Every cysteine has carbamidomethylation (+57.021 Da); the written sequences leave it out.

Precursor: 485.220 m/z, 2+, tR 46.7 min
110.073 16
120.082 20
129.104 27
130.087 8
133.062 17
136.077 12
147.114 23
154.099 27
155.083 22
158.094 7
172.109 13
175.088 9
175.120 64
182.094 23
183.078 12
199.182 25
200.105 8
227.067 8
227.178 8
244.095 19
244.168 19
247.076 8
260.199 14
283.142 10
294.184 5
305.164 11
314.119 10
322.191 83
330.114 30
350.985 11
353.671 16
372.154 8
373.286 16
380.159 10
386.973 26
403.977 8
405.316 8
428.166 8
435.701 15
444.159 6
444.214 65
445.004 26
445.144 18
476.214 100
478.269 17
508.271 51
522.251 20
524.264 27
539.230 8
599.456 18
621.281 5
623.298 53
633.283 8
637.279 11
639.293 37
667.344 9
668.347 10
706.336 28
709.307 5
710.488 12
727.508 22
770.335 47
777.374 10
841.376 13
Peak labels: 175.12 (y1 +R), 322.19 (y2 +F), 508.27 (y3 +W), 623.30 (y4 +D), 770.34 (y5 +M(+15.99)), 841.38 (y6 +A), 200.11 (b2 +QA), 158.09 (y1-NH3), 305.16 (y2-NH3), 706.34 (y5-CH4SO), 777.37 (y6-CH4SO), 182.09 (b2-H2O), 183.08 (b2-NH3), 283.14 (b3-CH4SO), 330.11 (b3-NH3), 444.16 (b4-H2O), 445.14 (b4-NH3), 172.11 (a2), 476.21 (precursor-H2O^2+), 120.08 (imm(F))
Top candidate: QAM(+15.99)DWFR
Probability: 99%
Next best: n/a
Modified residues: oxidation on M3
Chemical formula: C43H60N12O12S
Theoretical neutral mass: 968.4174 Da
Organism: Homo sapiens
Neutral mass: 968.425 Da
Order not shown by the fragments: none

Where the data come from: The specimen is from Homo sapiens. Proteins were subjected to digestion with trypsin. Fragmented by HCD.